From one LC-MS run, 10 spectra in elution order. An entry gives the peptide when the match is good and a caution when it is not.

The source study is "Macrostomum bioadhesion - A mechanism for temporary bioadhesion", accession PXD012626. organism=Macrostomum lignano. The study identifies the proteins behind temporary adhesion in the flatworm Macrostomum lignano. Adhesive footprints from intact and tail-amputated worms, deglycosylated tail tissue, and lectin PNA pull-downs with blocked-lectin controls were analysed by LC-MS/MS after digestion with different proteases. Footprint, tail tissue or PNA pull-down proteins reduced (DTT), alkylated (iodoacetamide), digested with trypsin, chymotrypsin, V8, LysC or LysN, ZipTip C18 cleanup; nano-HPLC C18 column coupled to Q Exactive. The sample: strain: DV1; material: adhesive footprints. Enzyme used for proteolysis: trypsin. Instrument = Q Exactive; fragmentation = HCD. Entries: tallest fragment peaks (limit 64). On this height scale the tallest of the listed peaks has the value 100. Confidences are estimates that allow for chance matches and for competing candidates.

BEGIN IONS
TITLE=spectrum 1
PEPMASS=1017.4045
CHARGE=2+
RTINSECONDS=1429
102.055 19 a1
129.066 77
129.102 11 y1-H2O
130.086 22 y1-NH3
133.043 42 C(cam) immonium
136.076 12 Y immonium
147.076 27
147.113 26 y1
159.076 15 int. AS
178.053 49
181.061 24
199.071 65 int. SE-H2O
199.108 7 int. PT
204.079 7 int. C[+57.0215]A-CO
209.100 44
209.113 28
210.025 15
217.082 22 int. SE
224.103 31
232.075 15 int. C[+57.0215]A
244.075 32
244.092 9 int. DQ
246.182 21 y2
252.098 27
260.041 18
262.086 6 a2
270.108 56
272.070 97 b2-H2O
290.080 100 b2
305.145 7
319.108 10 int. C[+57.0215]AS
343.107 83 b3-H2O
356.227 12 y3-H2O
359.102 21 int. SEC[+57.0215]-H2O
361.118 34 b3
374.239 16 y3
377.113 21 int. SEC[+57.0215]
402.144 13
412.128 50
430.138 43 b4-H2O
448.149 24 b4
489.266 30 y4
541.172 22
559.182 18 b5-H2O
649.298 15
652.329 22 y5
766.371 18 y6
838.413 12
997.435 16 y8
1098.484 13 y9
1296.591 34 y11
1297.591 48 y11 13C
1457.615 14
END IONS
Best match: EC[+57.0215]ASEC[+57.0215]PTTC[+57.0215]ANYDQVK at M+1
Match probability: 0.99
Not ruled out: none
Modified residues: carbamidomethylation on C2, carbamidomethylation on C6 and carbamidomethylation on C10
Theoretical neutral mass: 2031.7972 Da
Share of listed intensity explained: 63%
Measured neutral mass: 2032.794 Da (M+1 peak)

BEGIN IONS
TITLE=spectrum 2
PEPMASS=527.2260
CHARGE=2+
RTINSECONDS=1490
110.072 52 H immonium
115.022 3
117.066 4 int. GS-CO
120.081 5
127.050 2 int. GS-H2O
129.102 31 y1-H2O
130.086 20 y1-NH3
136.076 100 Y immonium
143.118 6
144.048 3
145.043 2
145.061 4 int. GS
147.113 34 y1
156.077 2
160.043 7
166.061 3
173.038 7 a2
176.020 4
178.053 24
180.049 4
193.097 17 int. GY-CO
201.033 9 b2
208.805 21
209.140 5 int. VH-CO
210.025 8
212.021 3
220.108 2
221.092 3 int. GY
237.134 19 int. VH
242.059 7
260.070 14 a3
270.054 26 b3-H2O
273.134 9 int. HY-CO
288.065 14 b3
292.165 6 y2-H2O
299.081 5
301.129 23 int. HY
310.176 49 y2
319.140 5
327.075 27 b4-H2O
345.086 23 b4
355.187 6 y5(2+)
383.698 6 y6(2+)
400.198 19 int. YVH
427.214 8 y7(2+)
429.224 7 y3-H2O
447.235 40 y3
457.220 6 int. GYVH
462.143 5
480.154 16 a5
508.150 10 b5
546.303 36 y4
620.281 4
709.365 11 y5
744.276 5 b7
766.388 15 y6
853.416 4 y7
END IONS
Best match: C[+39.9949]GSGYVHYK
Match probability: 0.75
Not ruled out: none
Measured neutral mass: 1052.437 Da

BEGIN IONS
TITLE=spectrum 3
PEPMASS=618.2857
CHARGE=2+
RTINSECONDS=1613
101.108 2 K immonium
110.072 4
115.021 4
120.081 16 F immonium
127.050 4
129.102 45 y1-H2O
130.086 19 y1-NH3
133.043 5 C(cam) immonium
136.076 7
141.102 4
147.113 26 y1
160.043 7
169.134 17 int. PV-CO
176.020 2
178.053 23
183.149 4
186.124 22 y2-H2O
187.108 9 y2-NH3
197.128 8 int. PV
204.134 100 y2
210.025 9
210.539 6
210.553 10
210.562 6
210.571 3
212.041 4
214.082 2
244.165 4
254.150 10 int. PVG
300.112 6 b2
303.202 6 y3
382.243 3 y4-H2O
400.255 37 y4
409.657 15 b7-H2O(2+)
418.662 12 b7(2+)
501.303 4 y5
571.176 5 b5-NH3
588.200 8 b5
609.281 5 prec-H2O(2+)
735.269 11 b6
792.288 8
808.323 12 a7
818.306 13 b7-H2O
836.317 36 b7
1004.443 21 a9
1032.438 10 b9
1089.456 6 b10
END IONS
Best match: C[+39.9949]RC[+57.0215]GAFTPVGK
Match probability: 0.75
Not ruled out: none
Measured neutral mass: 1234.557 Da

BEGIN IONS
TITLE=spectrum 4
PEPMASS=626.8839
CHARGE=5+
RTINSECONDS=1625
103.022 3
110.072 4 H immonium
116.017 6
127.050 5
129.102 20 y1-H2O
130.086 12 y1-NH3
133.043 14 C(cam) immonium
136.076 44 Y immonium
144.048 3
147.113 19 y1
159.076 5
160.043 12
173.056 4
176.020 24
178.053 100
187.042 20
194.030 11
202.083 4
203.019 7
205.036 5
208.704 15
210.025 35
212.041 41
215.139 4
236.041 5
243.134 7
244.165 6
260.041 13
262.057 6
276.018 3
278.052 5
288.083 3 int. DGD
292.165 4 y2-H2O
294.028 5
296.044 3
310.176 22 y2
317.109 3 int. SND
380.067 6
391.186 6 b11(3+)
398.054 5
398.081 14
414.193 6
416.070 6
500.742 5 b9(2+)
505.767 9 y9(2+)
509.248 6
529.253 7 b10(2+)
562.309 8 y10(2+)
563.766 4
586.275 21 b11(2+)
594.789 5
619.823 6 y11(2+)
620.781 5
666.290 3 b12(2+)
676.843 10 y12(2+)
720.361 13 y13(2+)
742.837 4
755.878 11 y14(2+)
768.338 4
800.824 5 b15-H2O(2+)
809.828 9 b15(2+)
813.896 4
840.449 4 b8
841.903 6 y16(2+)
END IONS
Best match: YGGHVRGLC[+57.0215]GNC[+57.0215]DGDASNDLTDRAGTVYK at M+2
Match probability: 0.99
Not ruled out: none
Modified residues: carbamidomethylation on C9 and carbamidomethylation on C12
Theoretical neutral mass: 3127.3836 Da
Share of listed intensity explained: 39%
Species: Macrostomum lignano
Measured neutral mass: 3129.383 Da (M+2 peak)

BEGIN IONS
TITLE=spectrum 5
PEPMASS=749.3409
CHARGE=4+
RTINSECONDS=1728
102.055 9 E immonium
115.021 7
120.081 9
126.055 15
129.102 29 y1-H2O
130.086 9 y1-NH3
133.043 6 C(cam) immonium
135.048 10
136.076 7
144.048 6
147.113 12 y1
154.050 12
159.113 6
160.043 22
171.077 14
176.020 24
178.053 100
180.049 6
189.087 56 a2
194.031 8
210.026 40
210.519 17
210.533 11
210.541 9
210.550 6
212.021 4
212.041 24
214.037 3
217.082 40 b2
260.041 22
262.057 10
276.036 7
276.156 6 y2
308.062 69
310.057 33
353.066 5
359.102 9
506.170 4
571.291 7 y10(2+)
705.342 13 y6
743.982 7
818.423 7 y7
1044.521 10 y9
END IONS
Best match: SEESVEEIERC[+57.0215]KDSDGPPEISNEVEK at M+3
Match probability: 0.90
Not ruled out: none
Modified residues: carbamidomethylation on C11
Theoretical neutral mass: 2990.3299 Da
Share of listed intensity explained: 28%
Species: Macrostomum lignano
Measured neutral mass: 2993.334 Da (M+3 peak)

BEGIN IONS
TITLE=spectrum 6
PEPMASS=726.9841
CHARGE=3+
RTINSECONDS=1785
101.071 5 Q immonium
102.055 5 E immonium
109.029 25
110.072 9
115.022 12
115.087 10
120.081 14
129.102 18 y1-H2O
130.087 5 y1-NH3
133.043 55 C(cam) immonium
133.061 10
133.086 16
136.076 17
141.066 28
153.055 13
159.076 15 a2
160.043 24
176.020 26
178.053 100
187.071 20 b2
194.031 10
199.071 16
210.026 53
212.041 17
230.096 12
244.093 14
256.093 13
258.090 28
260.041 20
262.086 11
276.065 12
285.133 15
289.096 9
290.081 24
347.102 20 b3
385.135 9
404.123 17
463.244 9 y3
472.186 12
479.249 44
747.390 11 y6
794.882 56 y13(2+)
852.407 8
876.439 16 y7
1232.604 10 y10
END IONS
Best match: ADC[+57.0215]ENPC[+57.0215]VDQIEANVC[+57.0215]RK at M+1
Match probability: 0.90
Not ruled out: none
Modified residues: carbamidomethylation on C3, carbamidomethylation on C7 and carbamidomethylation on C16
Theoretical neutral mass: 2176.9300 Da
Share of listed intensity explained: 28%
Measured neutral mass: 2177.930 Da (M+1 peak)

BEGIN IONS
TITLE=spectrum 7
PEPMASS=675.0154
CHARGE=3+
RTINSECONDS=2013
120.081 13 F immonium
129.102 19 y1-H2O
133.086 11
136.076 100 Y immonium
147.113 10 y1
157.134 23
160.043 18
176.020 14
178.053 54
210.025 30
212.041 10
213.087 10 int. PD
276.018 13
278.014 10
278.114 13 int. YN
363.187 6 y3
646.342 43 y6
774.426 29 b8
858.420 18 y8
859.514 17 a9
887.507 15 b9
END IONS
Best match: GARFVSVGIYNPDPSVTDK at M+1
Match probability: 0.90
Not ruled out: none
Modified residues: none
Theoretical neutral mass: 2021.0218 Da
Share of listed intensity explained: 62%
Measured neutral mass: 2022.024 Da (M+1 peak)

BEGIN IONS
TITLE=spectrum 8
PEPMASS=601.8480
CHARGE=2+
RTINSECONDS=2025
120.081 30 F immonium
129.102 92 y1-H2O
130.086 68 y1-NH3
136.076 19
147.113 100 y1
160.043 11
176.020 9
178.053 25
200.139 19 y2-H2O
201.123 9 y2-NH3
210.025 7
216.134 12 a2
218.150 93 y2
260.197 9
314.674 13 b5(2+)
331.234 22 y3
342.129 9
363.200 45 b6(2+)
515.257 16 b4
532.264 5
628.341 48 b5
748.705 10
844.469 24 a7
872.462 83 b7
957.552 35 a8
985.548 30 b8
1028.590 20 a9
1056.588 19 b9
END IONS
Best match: [+57.0215]-SVRDLPFLAK
Match probability: 0.65
Not ruled out: none
Measured neutral mass: 1201.681 Da

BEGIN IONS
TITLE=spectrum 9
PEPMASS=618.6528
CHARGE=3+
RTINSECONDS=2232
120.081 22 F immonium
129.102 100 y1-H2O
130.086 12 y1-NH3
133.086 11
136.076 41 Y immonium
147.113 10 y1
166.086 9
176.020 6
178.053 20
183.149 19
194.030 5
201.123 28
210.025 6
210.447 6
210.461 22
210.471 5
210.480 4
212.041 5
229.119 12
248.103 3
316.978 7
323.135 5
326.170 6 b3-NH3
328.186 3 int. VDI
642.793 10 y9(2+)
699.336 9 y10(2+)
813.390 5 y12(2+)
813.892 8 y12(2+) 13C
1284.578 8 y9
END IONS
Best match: KVDILGYYYRFC[+57.0215]QK at M+1
Match probability: 0.90
Not ruled out: none
Modified residues: carbamidomethylation on C12
Theoretical neutral mass: 1851.9342 Da
Share of listed intensity explained: 58%
Measured neutral mass: 1852.937 Da (M+1 peak)

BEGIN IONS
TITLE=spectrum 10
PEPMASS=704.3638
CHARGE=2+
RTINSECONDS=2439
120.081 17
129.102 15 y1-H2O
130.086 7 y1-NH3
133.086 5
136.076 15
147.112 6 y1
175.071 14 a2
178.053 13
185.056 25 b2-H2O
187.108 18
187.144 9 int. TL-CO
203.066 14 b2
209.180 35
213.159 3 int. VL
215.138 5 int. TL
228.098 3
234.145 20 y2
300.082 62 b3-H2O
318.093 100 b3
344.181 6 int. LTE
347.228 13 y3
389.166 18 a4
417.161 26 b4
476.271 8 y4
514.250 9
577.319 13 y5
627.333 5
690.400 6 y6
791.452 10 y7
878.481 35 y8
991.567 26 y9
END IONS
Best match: DSDVLSTLTEISK
Match probability: 0.99
Not ruled out: none
Modified residues: none
Theoretical neutral mass: 1406.7141 Da
Share of listed intensity explained: 78%
Measured neutral mass: 1406.713 Da
Cleavage: one end was not made by the enzyme